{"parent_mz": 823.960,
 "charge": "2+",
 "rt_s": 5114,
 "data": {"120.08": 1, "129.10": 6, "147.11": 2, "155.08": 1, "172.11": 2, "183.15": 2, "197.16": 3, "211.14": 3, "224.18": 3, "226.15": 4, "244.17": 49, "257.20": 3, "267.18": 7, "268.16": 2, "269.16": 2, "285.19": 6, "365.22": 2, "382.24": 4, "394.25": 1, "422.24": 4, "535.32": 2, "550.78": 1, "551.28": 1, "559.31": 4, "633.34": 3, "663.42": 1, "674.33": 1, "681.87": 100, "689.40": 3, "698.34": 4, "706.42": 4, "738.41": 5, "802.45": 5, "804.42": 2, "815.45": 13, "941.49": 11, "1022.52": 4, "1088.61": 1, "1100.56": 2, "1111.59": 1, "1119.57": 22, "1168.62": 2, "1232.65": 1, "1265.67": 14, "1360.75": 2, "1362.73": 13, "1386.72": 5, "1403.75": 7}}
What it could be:
1) (carb)-KLPPGGIPGIDLSDPK | 70%
2) (carb)-KLPPGGLPGIDLSDPK | 30%
The I/L forms fit the peaks equally well.
Measured neutral mass: 1645.905 Da
Annotated peaks (first sequence):
* 147.11 = y1
* 244.17 = y2
* 559.31 = y5
* 674.33 = y6
* 941.49 = y9
* 1111.59 = y11
* 1168.62 = y12
* 1265.67 = y13
* 633.34 = y13²⁺
* 1362.73 = y14
* 681.87 = y14²⁺
* 738.41 = y15²⁺
* 172.11 = b1
* 285.19 = b2
* 382.24 = b3
* 706.42 = b7
* 1088.61 = b11
* 1403.75 = b14
* 129.10 = y1-H2O
* 226.15 = y2-H2O
* 267.18 = b2-H2O
* 268.16 = b2-NH3
* 365.22 = b3-NH3
* 689.40 = b7-NH3
* 422.24 = b9-NH3²⁺
* 1386.72 = b14-NH3
* 257.20 = a2
* 815.45 = precursor-NH3²⁺
* 155.08 = internal-PG
* 183.15 = internal-LP-CO
* 211.14 = internal-LP

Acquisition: Source organism: Homo sapiens. The sample: strain: U2OS; treatment: untreated; time: 0 h; extract: His10-SUMO-2 conjugate purification (denaturing). Proteins were proteolysed with trypsin. Fragmentation was done with HCD.